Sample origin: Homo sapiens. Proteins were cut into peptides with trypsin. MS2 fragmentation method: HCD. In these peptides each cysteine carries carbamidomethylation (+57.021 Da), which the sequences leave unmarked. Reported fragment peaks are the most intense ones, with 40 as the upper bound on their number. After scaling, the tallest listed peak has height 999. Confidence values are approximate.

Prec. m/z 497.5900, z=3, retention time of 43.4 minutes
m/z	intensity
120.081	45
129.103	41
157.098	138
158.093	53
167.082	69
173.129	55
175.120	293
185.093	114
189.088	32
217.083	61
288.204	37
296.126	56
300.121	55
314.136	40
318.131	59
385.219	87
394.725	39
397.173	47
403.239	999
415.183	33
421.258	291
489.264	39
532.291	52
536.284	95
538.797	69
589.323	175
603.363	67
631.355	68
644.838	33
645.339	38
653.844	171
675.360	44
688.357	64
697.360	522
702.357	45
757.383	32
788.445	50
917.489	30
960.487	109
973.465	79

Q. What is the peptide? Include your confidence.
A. PSETVGDLRDFVR
Estimated probability: 0.90

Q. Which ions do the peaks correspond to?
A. imm F 120.081; a2 157.098; y1-NH3 158.093; b2-H2O 167.082; y1 175.120; b2 185.093; int(SE-CO) 189.088; int(SE) 217.083; b3-H2O 296.126; int(SET-H2O) 300.121; b3 314.136; int(SET) 318.131; int(DLR) 385.219; y6-NH3^2+ 394.725; b4-H2O 397.173; y6^2+ 403.239; b4 415.183; y3 421.258; y8^2+ 489.264; int(LRDF) 532.291; y4 536.284; y9^2+ 538.797; y10^2+ 589.323; y11-H2O^2+ 644.838; y11-H2O^2+ M+1 645.339; y11^2+ 653.844; y5-NH3 675.360; y12-H2O^2+ 688.357; y12^2+ 697.360; y6-NH3 788.445; y8-NH3 960.487

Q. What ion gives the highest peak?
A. The peak at m/z 403.239 is assigned to y6^2+, which represents the last 6 residues (LRDFVR), charge 2+.

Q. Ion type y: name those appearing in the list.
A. y1, y3, y4, y6, y8, y9, y10, y11 and y12.

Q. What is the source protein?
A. Tether containing UBX domain for GLUT4 (ASPSCR1, Q9BZE9), residues 409 to 421.